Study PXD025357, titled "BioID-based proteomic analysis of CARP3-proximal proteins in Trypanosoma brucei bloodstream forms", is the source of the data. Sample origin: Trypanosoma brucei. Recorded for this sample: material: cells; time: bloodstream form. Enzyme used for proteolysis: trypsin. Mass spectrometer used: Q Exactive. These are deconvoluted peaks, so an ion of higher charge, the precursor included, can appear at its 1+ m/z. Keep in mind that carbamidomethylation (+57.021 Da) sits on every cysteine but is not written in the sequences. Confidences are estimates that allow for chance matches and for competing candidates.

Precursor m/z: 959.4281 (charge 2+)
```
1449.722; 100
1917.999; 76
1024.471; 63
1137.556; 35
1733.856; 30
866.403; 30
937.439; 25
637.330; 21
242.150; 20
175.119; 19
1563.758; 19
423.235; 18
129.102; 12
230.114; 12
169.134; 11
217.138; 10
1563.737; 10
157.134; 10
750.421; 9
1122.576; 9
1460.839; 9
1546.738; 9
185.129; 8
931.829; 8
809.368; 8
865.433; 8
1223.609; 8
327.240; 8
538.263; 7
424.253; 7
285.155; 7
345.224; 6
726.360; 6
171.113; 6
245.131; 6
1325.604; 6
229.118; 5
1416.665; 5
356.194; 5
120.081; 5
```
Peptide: LMGSGM(ox)GMLSAGGDVDFTR - 90% or LMGSGMGM(ox)LSAGGDVDFTR - 5%
The peaks do not settle the modification site.
Mods: oxidation on M6 | Calculated monoisotopic mass: 1916.8431 Da | Precursor error: -0.7 ppm | Cleavages seen: 9 of 18 | Neutral mass: 1916.842 Da | Order taken from the database: L1-M2, G3-M8, G12-D14, F17-T18
Peak labels, taking the likeliest candidate:
y1 175.119
y3 423.235
y4 538.263
y5 637.330
y8 866.403
y9 937.439
y10 1024.471
y11 1137.556
b2 245.131
a2 217.138
imm F 120.081